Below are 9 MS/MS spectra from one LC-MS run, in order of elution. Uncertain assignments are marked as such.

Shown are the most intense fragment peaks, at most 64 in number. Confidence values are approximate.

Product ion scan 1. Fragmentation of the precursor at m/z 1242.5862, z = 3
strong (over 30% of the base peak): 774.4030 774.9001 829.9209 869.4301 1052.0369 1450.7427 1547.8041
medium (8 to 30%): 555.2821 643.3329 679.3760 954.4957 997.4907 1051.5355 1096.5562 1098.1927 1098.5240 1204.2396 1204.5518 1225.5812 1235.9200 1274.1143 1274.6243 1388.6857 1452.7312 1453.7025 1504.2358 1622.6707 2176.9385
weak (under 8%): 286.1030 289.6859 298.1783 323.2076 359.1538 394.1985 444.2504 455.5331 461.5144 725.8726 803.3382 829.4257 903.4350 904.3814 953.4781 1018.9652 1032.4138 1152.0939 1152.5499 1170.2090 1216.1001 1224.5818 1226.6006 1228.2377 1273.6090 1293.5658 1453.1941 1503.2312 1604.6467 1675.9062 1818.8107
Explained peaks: 643.3329 = y5; 869.4301 = y7 +PE; 997.4907 = y8 +Q; 1096.5562 = y9 +V; 1225.5812 = y10 +E; 1450.7427 = y12 +PK; 725.8726 = y12 2+; 1547.8041 = y13 +P; 774.4030 = y13 2+; 953.4781 = y16 2+ +TEQ; 1051.5355 = y18 2+ +PV; 1216.1001 = y21 2+ +EAE; 1273.6090 = y22 2+ +D; 1503.2312 = y26 2+; 1622.6707 = b15; 1818.8107 = b17 +PV; 2176.9385 = b20 +TEQ; 829.4257 = y14-H2O 2+; 829.9209 = y14-NH3 2+; 286.1030 = b3-H2O; 1032.4138 = b10-H2O; 1604.6467 = b15-H2O; 1235.9200 = precursor-H2O 3+; 298.1783 = int. PVT; 323.2076 = int. PPK; 359.1538 = int. QTE; 679.3760 = int. PPKEVQ; 774.9001 = y13 2+ isotope; 1052.0369 = y18 2+ isotope; 1274.1143 = y22 2+ isotope; 1274.6243 = y22 2+ 2nd isotope
Best match: DTSEGTQTETKDEAEPVTEQPPKEVQPELHSMR via the M+2 peak
Conf.: 0.90
Alternatives: none
Calculated monoisotopic mass: 3722.7217 Da
Intensity explained: 74%
Protein match: Enoyl reductase (ER) domain-containing protein (NEMVEDRAFT_v1g86996, A7RMP3)
Neutral mass: 3724.737 Da (M+2 peak)

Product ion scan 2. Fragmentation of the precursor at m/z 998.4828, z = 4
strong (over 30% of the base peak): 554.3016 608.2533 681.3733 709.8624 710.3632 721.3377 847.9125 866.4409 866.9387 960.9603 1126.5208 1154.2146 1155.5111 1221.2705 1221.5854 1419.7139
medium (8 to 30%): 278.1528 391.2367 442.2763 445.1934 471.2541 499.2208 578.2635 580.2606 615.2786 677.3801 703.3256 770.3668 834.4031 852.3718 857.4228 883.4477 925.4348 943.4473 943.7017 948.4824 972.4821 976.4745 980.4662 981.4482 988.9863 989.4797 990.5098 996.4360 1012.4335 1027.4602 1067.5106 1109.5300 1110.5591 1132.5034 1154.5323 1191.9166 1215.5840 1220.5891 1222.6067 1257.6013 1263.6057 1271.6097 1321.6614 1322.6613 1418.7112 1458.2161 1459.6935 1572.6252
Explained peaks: -
Best match: unidentified
Neutral mass: 3989.902 Da

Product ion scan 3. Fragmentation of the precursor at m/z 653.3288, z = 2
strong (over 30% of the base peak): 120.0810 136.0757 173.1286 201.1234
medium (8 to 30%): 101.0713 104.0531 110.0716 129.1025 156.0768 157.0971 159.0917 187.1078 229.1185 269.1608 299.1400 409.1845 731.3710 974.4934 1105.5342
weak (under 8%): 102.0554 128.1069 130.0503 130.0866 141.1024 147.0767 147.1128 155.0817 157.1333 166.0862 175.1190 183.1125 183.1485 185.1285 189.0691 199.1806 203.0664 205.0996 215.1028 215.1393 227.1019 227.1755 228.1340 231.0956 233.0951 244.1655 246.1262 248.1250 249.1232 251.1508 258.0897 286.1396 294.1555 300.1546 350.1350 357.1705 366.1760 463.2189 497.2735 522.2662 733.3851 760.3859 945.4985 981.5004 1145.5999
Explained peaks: 156.0768 = y1 +H; 269.1608 = y2 +I; 731.3710 = y6; 974.4934 = y9 +GSV; 1105.5342 = y10 +M; 201.1234 = b2 +TV; 251.1508 = y2-H2O; 183.1125 = b2-H2O; 173.1286 = a2; 187.1078 = int. SV; 189.0691 = int. MG; 199.1806 = int. II-CO; 203.0664 = int. SD; 227.1755 = int. II; 350.1350 = int. SDF; 463.2189 = int. SDFI; 104.0531 = imm. M; 110.0716 = imm. H; 120.0810 = imm. F
Best match: TVMGSVSDFIIH
Conf.: 0.75
Alternatives: none of these [0.25]
Neutral mass: 1304.643 Da

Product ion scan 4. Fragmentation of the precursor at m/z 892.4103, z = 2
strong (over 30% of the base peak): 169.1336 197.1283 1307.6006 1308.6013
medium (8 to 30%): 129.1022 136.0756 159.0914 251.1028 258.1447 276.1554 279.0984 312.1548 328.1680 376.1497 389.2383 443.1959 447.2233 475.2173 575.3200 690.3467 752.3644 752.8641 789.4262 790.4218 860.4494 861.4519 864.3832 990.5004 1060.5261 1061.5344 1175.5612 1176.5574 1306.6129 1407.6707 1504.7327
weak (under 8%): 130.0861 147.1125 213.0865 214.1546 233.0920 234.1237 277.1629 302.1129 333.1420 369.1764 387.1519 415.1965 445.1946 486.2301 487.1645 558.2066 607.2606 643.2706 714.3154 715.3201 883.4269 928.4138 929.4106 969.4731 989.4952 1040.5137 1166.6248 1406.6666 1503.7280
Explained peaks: 147.1125 = y1 +K; 276.1554 = y2 +E; 389.2383 = y3 +I; 575.3200 = y4 +W; 690.3467 = y5 +D; 789.4262 = y6 +V; 860.4494 = y7 +A; 989.4952 = y8 +E; 1060.5261 = y9 +A; 1175.5612 = y10 +D; 1306.6129 = y11 +M; 279.0984 = b2 +YD; 376.1497 = b3 +P; 475.2173 = b4 +V; 129.1022 = y1-H2O; 130.0861 = y1-NH3; 258.1447 = y2-H2O; 251.1028 = a2; 447.2233 = a4; 312.1548 = int. DPV; 328.1680 = int. PVM; 387.1519 = int. DAEA; 415.1965 = int. DWI; 443.1959 = int. DPVM; 136.0756 = imm. Y; 159.0914 = imm. W; 861.4519 = y7 isotope; 990.5004 = y8 isotope; 1061.5344 = y9 isotope; 1176.5574 = y10 isotope
Best match: YDPVMDAEAVDWIEK via the M+3 peak
Conf.: 0.99
Alternatives: none
Calculated monoisotopic mass: 1779.8026 Da
Intensity explained: 44%
Protein match: Transgelin (NEMVEDRAFT_v1g195118, A7T059)
Neutral mass: 1782.806 Da (M+3 peak)

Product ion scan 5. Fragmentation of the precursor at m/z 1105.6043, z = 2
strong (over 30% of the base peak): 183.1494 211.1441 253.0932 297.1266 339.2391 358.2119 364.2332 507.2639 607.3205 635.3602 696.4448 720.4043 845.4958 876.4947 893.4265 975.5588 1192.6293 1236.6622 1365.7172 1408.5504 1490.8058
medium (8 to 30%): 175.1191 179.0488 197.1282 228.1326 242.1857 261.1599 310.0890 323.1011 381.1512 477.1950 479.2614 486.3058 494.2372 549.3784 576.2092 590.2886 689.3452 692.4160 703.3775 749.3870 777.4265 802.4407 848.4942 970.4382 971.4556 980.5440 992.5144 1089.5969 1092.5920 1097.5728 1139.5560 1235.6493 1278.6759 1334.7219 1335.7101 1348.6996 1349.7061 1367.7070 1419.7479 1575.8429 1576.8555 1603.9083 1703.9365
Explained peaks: 297.1266 = y2 +FM; 507.2639 = y4 +PL; 635.3602 = y5 +K; 845.4958 = y7 +PL; 1235.6493 = y10 +NFE; 1334.7219 = y11 +V; 1490.8058 = y13 +GV; 1603.9083 = y14 +I; 802.4407 = y14 2+; 992.5144 = y17 2+ +HDQ; 364.2332 = b3 +LLH; 479.2614 = b4 +D; 607.3205 = b5 +Q; 720.4043 = b6 +I; 777.4265 = b7 +G; 876.4947 = b8 +V; 975.5588 = b9 +V; 1089.5969 = b10 +N; 1236.6622 = b11 +F; 1365.7172 = b12 +E; 1575.8429 = b14 +PL; 1703.9365 = b15 +K; 590.2886 = b5-NH3; 703.3775 = b6-NH3; 1348.6996 = b12-NH3; 848.4942 = a8; 183.1494 = int. PL-CO; 211.1441 = int. PL; 242.1857 = int. LK; 253.0932 = int. HD; 261.1599 = int. LF; 339.2391 = int. PLK; 358.2119 = int. PLF; 381.1512 = int. HDQ; 486.3058 = int. KPLF; 494.2372 = int. LHDQ; 549.3784 = int. PLKPL; 696.4448 = int. PLKPLF; 1349.7061 = b12-NH3 isotope; 1576.8555 = b14 isotope
Best match: LLHDQIGVVNFEPLKPLFM
Conf.: 0.99
Alternatives: none
Calculated monoisotopic mass: 2209.1969 Da
Intensity explained: 77%
Protein match: Coatomer subunit alpha (NEMVEDRAFT_v1g187173, A7S9A4)
Neutral mass: 2209.194 Da
Termini: one end was not made by the enzyme

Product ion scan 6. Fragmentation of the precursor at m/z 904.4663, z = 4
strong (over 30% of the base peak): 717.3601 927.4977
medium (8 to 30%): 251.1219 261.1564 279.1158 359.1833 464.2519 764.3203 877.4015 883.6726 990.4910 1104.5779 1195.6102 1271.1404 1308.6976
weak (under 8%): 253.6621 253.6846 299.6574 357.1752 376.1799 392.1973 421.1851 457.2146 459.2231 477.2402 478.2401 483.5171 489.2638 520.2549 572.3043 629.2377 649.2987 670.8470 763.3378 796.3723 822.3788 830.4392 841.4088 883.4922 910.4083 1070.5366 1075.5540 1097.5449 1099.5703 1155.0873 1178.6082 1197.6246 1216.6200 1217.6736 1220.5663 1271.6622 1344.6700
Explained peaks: 261.1564 = y3 +GGK; 376.1799 = y4 +D; 489.2638 = y5 +I; 717.3601 = y7 +PM; 359.1833 = y7 2+; 830.4392 = y8 +L; 927.4977 = y9 +P; 464.2519 = y9 2+; 1097.5449 = y20 2+; 279.1158 = b2 +MF; 392.1973 = b3 +L; 1195.6102 = b10; 1308.6976 = b11 +I; 1178.6082 = b20 2+; 1271.1404 = b22 2+ +QG; 1344.6700 = b23 2+ +F; 822.3788 = b7-NH3; 251.1219 = a2; 357.1752 = int. ELN; 457.2146 = int. PMID
Best match: MFLNSFVDKLIIN[Deamidated]ELNKYGDQGFPLPMIDGGK
Conf.: 0.35
Alternatives: MFLNSFVDKLIINELN[Deamidated]KYGDQGFPLPMIDGGK [0.35]; MFLNSFVDKLIINELNKYGDQ[Deamidated]GFPLPMIDGGK [0.10]; none of these [0.20]
Neutral mass: 3613.836 Da

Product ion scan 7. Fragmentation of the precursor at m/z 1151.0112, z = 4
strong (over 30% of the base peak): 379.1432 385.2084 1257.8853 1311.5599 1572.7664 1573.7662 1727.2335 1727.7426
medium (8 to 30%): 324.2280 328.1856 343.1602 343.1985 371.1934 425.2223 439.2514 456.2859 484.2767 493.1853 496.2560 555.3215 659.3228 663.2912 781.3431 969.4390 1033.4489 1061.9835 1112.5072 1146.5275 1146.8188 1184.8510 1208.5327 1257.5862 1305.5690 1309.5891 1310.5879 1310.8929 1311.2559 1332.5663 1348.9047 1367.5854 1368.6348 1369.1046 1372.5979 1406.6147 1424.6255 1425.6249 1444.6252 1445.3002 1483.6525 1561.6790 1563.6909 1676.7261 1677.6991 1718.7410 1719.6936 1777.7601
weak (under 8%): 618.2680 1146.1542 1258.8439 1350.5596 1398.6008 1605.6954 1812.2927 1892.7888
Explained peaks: 425.2223 = y3 +MFK; 496.2560 = y4 +A; 659.3228 = y5 +Y; 1033.4489 = y8 +ENM; 1146.5275 = y9 +L; 1309.5891 = y10 +Y; 1424.6255 = y11 +D; 1561.6790 = y12 +H; 781.3431 = y12 2+; 1676.7261 = y13 +D; 1061.9835 = y16 2+ +WFL; 1425.6249 = y22 2+; 1727.2335 = y27 2+; 1184.8510 = y28 3+ +V; 1812.2927 = y29 2+ +A; 1208.5327 = y29 3+; 1310.8929 = y31 3+ +C[Carbamidomethyl]F; 385.2084 = b4; 484.2767 = b5 +V; 555.3215 = b6 +A; 1332.5663 = b23 2+; 1727.7426 = b29 2+; 1406.6147 = y11-H2O; 1718.7410 = b29-H2O 2+; 328.1856 = int. VLD; 379.1432 = int. C[Carbamidomethyl]FA; 1310.5879 = y10 isotope
Best match: GVLDVAN[Deamidated]C[Carbamidomethyl]FAVPFDEDDRDQNVWFLDHDYLENMYAMFK via the M+1 peak
Conf.: 0.75
Alternatives: GVLDVANC[Carbamidomethyl]FAVPFDEDDRDQN[Deamidated]VWFLDHDYLENMYAMFK via the M+1 peak [0.10]; GVLDVANC[Carbamidomethyl]FAVPFDEDDRDQNVWFLDHDYLENMYAMFK via the M+2 peak [0.05]; none of these [0.10]
Protein match: 26S proteasome non-ATPase regulatory subunit 7 (NEMVEDRAFT_v1g161920, A7RRK5)
Neutral mass: 4600.016 Da (M+1 peak)

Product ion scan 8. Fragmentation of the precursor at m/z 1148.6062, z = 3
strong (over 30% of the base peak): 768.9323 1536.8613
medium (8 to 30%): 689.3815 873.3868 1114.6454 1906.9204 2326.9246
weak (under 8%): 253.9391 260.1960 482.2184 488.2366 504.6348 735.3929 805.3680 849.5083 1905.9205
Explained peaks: 260.1960 = y2 +LK; 689.3815 = y6; 1114.6454 = y10; 1536.8613 = y14; 768.9323 = y14 2+; 488.2366 = b5
Best match: TASDIIQYALDKAADSIEPPEVIQAISNEVLK via the M+2 peak
Conf.: 0.55
Alternatives: none of these [0.45]
Neutral mass: 3442.797 Da (M+2 peak)

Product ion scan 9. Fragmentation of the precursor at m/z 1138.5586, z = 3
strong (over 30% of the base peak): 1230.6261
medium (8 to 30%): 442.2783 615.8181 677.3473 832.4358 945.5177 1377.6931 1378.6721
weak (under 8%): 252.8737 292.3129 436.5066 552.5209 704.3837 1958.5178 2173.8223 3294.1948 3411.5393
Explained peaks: 442.2783 = y4; 832.4358 = y7 +ENF; 945.5177 = y8 +L; 1230.6261 = y11 +PGM; 615.8181 = y11 2+; 1377.6931 = y12 +F; 677.3473 = b6
Best match: LTYADIILFSTSDTFESMFPGMLENFPGLR via the M+1 peak
Conf.: 0.60
Alternatives: none of these [0.40]
Neutral mass: 3412.654 Da (M+1 peak)

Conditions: Sample species: Nematostella vectensis. Peptides were generated by digestion with trypsin. Instrument: Q Exactive, HCD.